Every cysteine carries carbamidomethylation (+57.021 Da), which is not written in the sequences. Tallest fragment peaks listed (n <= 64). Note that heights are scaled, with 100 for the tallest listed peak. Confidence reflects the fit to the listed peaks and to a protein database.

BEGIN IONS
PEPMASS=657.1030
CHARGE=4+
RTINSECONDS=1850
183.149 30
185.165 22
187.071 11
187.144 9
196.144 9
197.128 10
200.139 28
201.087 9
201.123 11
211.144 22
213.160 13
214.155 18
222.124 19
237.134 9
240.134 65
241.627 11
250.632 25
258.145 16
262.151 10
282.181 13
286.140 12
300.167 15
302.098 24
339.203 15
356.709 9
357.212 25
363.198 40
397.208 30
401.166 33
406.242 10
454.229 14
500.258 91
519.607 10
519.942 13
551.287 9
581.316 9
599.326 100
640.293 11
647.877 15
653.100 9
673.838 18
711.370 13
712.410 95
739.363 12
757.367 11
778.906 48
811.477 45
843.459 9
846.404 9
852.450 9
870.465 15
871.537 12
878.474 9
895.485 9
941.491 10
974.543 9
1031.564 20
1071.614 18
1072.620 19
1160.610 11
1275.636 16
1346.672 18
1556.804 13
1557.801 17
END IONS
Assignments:
183.149: PL-CO internal
185.165: VI-CO internal
187.071: GE internal
200.139: AK internal
211.144: PL internal
213.160: VI internal
237.134: VH internal
240.134: b2-H2O
241.627: y4-H2O²⁺
250.632: y4²⁺
258.145: b2
262.151: y2
282.181: PLA internal
286.140: GEV internal
300.167: y5²⁺
302.098: DGE internal
339.203: b3-H2O
356.709: y6²⁺
357.212: b3
363.198: y3
397.208: PLAD internal
401.166: VDGE internal
406.242: y7²⁺
454.229: b4-H2O
500.258: y4
519.607: y14³⁺
519.942: y14³⁺ M+1
551.287: b16³⁺
581.316: y5-H2O
599.326: y5
640.293: b6-H2O
673.838: y12²⁺
712.410: y6
739.363: b7-H2O
757.367: b7
778.906: y14²⁺
811.477: y7
852.450: b8-H2O
870.465: b8
878.474: y16²⁺
941.491: b9
974.543: y8
1031.564: y9
1160.610: y10
1275.636: y11
1346.672: y12
1556.804: y14
1557.801: y14 M+1
Top hit: EKVDGEVIAKPLADEGYVIVHTSR
Confidence: 0.99
Modifications: none | Precursor error: +0.7 ppm | Matched intensity: 85% | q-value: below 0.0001 | Organism: Aliivibrio salmonicida | Neutral mass: 2624.383 Da | Stretches of unproven order: E1-K2, D4-V7, P11-L12, S23-R24

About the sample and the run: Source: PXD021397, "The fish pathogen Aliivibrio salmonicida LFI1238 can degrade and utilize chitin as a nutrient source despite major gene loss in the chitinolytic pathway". The sample was sourced from Aliivibrio salmonicida LFI1238. Experimental condition: strain: LFI1238; medium: minimal medium with 1% beta-chitin as sole carbon source; time: mid-exponential phase. The peptides result from digestion with trypsin. The instrument was Q Exactive, and the fragmentation method was HCD.